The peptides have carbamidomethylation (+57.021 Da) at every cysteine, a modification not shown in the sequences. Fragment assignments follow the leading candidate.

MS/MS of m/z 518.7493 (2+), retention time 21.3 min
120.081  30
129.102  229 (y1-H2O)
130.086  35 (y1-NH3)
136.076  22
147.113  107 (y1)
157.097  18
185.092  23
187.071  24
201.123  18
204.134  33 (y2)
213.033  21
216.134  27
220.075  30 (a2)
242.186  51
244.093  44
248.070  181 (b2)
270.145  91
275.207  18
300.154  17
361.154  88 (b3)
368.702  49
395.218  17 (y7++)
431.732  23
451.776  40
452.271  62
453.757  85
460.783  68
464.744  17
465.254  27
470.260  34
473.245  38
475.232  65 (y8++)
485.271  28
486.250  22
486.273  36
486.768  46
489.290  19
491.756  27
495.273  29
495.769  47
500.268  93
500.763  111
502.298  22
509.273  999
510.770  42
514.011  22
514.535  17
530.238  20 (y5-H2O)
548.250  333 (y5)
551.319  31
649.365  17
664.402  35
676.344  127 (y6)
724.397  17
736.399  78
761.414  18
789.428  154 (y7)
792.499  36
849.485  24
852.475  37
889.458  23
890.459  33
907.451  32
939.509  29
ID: SCLKPSCGK (99%)
PTMs: only the fixed ones
Chemical formula: C41H73N13O14S2
Theoretical neutral mass: 1035.4841 Da
Error: -0.1 ppm
Bond coverage: 6 of 8
Precursor neutral mass: 1035.484 Da

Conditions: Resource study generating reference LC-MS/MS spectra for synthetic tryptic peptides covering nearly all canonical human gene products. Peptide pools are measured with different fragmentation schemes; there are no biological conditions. Sample conditions: run type: standard. Spectra were acquired by HCD fragmentation. Origin: chemical peptide synthesis.